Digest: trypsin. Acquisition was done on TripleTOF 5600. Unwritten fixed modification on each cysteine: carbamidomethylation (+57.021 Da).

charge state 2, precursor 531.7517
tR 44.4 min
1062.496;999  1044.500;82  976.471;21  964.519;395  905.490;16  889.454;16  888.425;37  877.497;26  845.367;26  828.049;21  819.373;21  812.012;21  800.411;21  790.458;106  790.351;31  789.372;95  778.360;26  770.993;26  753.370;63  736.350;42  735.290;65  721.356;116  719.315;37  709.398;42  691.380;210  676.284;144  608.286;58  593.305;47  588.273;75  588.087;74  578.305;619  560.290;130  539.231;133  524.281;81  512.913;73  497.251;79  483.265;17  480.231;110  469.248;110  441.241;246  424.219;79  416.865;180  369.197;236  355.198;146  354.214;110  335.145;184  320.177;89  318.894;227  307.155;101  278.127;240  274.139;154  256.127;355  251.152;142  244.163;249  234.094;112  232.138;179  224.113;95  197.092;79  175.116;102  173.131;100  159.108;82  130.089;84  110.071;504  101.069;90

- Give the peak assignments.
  {"imm(H)": 110.071, "y(2)": 244.163, "b(3)-H2O": 256.127, "b(3)": 274.139, "y(3)-H2O": 354.214, "y(3)-NH3": 355.198, "y(4)-H3PO4": 441.241, "b(5)": 524.281, "y(4)": 539.231, "y(5)-H3PO4": 578.305, "b(6)-H3PO4": 593.305, "y(5)": 676.284, "y(6)-H3PO4": 691.380, "b(7)-H3PO4": 721.356, "y(6)": 789.372, "y(7)-H3PO4": 790.458, "y(8)-H3PO4": 877.497, "y(7)": 888.425, "precursor": 1062.496}

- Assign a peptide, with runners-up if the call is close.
  SSVLHS(+79.97)QPK - almost certain, 99%

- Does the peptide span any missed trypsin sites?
  Missed sites: 0.

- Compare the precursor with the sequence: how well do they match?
  The m/z calculates to 531.7526, so the error is -1.7 ppm.

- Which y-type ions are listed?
  y2, y4, y5, y6 and y7.